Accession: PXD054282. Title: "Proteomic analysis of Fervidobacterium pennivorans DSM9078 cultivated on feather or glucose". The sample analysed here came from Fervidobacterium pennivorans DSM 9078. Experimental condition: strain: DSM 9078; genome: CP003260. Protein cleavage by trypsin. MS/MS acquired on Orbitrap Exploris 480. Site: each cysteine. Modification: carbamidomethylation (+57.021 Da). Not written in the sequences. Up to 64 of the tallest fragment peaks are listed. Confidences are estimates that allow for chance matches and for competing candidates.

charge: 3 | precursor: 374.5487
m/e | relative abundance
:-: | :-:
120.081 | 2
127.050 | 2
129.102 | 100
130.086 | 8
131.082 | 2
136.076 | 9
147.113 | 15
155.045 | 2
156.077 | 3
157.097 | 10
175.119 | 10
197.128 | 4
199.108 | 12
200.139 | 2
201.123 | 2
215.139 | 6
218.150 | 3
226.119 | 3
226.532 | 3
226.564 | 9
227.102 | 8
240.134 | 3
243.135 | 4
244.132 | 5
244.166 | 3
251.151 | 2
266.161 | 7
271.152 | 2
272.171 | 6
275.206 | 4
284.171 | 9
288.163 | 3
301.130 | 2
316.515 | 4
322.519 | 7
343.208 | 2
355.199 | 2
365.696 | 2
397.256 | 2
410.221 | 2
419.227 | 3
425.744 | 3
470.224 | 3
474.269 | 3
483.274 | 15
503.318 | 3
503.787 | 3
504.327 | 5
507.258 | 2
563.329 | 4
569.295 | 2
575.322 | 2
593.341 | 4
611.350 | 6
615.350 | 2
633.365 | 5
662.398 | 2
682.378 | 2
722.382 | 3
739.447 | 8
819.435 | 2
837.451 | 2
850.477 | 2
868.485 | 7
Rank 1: GVPEKDVIHK (secure, 99%)
PTMs: none | Molecular formula: C50H84N14O15 | Theoretical neutral mass: 1120.6241 Da | Precursor error: +0.2 ppm | Intensity explained: 64% | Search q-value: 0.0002 | Protein match: ABC-type dipeptide/oligopeptide/nickel transport system, permease component (Ferpe_0613, H9UB50) | Protein positions: 251-260 | Protein's organism: Fervidobacterium pennivorans | Stretches of unproven order: G1-V2, D6-V7
Peak assignments: 129.10 [a2], 130.09 [y1-NH3], 147.11 [y1], 157.10 [b2], 197.13 [internal-VP], 199.11 [internal-PE-CO], 227.10 [internal-PE], 251.15 [internal-IH], 266.16 [y2-H2O], 284.17 [y2], 322.52 [y8³⁺], 355.20 [internal-PEK], 397.26 [y3], 425.74 [y7-H2O²⁺], 470.22 [internal-PEKD], 474.27 [y8-H2O²⁺], 483.27 [y8²⁺], 569.30 [internal-PEKDV], 593.34 [y5-H2O], 611.35 [y5], 682.38 [internal-PEKDVI], 739.45 [y6], 850.48 [y7-H2O], 868.49 [y7]